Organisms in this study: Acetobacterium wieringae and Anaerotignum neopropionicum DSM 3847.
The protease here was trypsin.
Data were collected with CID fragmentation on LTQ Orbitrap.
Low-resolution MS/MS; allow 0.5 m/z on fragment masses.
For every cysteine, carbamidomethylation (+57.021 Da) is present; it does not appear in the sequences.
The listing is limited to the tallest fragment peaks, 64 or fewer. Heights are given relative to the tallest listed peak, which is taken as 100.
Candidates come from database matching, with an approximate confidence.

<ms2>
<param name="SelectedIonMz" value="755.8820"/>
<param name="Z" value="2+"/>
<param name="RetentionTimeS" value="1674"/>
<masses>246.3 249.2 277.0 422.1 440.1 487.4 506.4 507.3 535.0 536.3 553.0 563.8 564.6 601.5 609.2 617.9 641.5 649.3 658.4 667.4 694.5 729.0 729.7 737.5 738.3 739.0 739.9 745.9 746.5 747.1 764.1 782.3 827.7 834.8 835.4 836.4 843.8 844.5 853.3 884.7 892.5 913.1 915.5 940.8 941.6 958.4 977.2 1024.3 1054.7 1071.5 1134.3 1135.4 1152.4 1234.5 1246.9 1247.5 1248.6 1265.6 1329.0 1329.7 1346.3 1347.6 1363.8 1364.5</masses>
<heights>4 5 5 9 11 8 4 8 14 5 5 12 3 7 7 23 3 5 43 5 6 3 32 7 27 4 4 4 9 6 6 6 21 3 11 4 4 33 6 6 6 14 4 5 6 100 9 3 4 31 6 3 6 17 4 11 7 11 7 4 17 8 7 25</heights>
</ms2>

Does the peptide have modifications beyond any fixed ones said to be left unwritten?
No, nothing to report.

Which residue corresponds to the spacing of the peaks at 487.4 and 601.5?
A residue mass of 114.0, that of asparagine (N), matches the observed gap of 114.1.

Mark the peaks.
246.3 [y2 +VK], 487.4 [y4 +QI], 601.5 [y5 +N], 658.4 [y6 +G], 729.7 [y7 +A], 844.5 [y8 +D], 958.4 [y9 +N], 1071.5 [y10 +I], 1234.5 [y11 +Y], 617.9 [y11²⁺], 277.0 [b2 +EF], 440.1 [b3 +Y], 553.0 [b4 +I], 667.4 [b5 +N], 782.3 [b6 +D], 853.3 [b7 +A], 1024.3 [b9 +GN], 1152.4 [b10 +Q], 1265.6 [b11 +I], 1364.5 [b12 +V], 1054.7 [y10-NH3], 1363.8 [y12-H2O], 422.1 [b3-H2O], 649.3 [b5-H2O], 835.4 [b7-H2O], 892.5 [b8-H2O], 1134.3 [b10-H2O], 1247.5 [b11-H2O], 1347.6 [b12-NH3], 249.2 [a2]

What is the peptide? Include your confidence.
EFYINDAGNQIVK, probability 0.99

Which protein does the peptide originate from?
Arginine--tRNA ligase (argS, A0A1F2PLS1, Acetobacterium wieringae), residues 169 to 181.